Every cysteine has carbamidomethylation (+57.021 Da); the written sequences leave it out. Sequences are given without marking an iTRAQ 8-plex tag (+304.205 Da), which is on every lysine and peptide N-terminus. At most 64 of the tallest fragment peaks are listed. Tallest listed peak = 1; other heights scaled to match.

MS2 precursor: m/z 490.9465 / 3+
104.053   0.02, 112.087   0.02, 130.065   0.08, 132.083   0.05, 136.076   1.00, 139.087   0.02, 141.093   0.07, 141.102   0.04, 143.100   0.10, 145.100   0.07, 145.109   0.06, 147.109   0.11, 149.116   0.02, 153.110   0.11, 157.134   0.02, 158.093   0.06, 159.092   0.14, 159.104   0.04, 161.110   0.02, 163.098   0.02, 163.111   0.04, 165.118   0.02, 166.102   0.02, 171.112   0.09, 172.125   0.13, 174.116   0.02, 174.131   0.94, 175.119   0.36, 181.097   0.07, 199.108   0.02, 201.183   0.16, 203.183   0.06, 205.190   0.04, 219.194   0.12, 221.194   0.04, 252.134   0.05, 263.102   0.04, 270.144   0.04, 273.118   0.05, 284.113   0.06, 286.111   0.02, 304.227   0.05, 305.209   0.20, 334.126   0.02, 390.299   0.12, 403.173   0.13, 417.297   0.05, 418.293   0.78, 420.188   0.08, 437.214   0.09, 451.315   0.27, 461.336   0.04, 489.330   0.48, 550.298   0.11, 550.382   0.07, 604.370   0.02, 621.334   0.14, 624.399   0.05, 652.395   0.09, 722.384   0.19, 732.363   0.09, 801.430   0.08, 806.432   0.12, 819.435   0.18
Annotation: y1 at 175.119, y3 at 437.214, y4 at 550.298, y5 at 621.334, y6 at 722.384, y7 at 819.435, b1 at 418.293, b2 at 489.330, b3 at 652.395, y1-NH3 at 158.093, y2-NH3 at 273.118, y3-NH3 at 420.188, y7-H2O at 801.430, a1 at 390.299, a2 at 461.336, a3 at 624.399, internal PT-CO at 171.112, internal PT-H2O at 181.097, internal PT at 199.108, internal PTA-H2O at 252.134, internal FD at 263.102, internal PTA at 270.144, R-NH3 immonium at 112.087, Y immonium at 136.076
Putative peptide: IAYPTALFDR
Probability: 99%
Alternatives: none
Modified residues: only the fixed ones
Formula: C62[13C]7H107N16[15N]O18
Theoretical neutral mass: 1469.8185 Da
Precursor mass error: -0.6 ppm
Backbone bonds with an ion: 8 of 9
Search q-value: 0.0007
Neutral mass: 1469.818 Da

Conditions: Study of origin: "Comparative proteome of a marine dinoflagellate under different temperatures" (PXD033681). Sampled organism(s): Prorocentrum donghaiense. Experimental condition: material: cells; medium: K medium in filtered seawater (30 psu); itraq mix: 19, 22, 25 and 28 °C, two biological replicates each. The protein sample was treated with trypsin for digestion. Instrument and fragmentation method: Q Exactive, HCD.